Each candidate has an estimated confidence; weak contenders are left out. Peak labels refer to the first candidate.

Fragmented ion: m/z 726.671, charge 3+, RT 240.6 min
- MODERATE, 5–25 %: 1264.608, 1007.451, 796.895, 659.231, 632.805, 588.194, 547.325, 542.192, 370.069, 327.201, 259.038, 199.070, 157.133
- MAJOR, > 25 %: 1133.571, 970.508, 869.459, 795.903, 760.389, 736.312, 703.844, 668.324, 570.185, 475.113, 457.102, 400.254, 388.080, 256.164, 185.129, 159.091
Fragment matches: 400.254 (y4), 547.325 (y5 +F), 869.459 (y8 +ANH), 970.508 (y9 +T), 1133.571 (y10 +Y), 1264.608 (y11 +M), 632.805 (y11(2+)), 668.324 (y12(2+) +A), 703.844 (y13(2+) +A), 760.389 (y14(2+) +L), 795.903 (y15(2+) +A), 259.038 (b2 +C[+39.9949]D), 388.080 (b3 +E), 475.113 (b4 +S), 588.194 (b5 +I), 659.231 (b6 +A), 370.069 (b3-18), 457.102 (b4-18), 570.185 (b5-18), 1007.451 (b19-18(2+)), 157.133 (int. IA-28), 185.129 (int. IA), 256.164 (int. ALA), 327.201 (int. ALAA)
Sequence: C[+39.9949]DESIALAAMYTANHFPGVK, probability 0.75

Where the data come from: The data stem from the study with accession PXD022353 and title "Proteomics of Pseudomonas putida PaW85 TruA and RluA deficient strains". Derived from Pseudomonas putida KT2440. Conditions of this sample: strain: PaW85 (KT2440 isogenic); material: whole cells; genotype: wild type; medium: M9 glucose + casamino acids; time: mid-log phase. The proteins underwent trypsin digestion. Tandem mass spectra were obtained on LTQ Orbitrap XL.